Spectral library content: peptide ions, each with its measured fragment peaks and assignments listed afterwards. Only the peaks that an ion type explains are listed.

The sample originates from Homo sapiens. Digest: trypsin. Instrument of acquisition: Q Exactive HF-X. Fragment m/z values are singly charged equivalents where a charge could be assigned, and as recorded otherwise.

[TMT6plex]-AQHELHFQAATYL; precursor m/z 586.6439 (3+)
- 101.071 | 65 "imm Q",
- 102.055 | 44 "imm E",
- 110.072 | 702 "imm H",
- 120.081 | 171 "imm F",
- 132.102 | 162 "y1+",
- 136.076 | 999 "imm Y",
- 230.171 | 527 "cleaved tag",
- 257.141 | 41 "internal HF-CO",
- 273.213 | 22 "a1+",
- 276.135 | 79 "internal FQ",
- 285.136 | 47 "internal HF",
- 295.166 | 93 "y2+",
- 301.208 | 27 "b1+",
- 404.730 | 43 "b5++",
- 413.195 | 20 "internal HFQ",
- 429.267 | 72 "b2+",
- 473.260 | 236 "b6++",
- 538.334 | 34 "a3+",
- 566.326 | 72 "b3+",
- 667.373 | 29 "a4+",
- 695.370 | 415 "b4+",
- 808.454 | 326 "b5+",
- 917.518 | 445 "a6+",
- 927.503 | 30 "b6-H2O+",
- 945.514 | 32 "b6+",
- 1202.632 | 31 "b8-H2O+"
Posterior probability: 0.99

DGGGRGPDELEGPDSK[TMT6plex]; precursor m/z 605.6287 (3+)
- 102.055 | 212 "imm E",
- 112.087 | 63 "imm R-NH3",
- 155.082 | 165 "internal GP",
- 173.056 | 63 "b2+",
- 185.093 | 94 "internal PD-CO",
- 213.088 | 161 "internal PD",
- 230.171 | 999 "cleaved tag",
- 270.110 | 134 "internal GPD",
- 376.277 | 472 "y1+",
- 443.201 | 96 "b5+",
- 463.309 | 997 "y2+",
- 560.325 | 101 "y3-H2O+",
- 578.336 | 675 "y3+",
- 597.276 | 154 "b7+",
- 657.378 | 137 "y4-H2O+",
- 675.390 | 729 "y4+",
- 712.303 | 534 "b8+",
- 714.399 | 56 "y5-H2O+",
- 732.411 | 318 "y5+",
- 813.352 | 91 "a9+",
- 823.330 | 50 "b9-H2O+",
- 841.346 | 664 "b9+",
- 843.443 | 91 "y6-H2O+",
- 861.453 | 58 "y6+",
- 954.431 | 51 "b10+",
- 1055.479 | 156 "a11+",
- 1083.472 | 143 "b11+",
- 1112.500 | 57 "a12+",
- 1140.495 | 59 "b12+"
Posterior probability: 0.99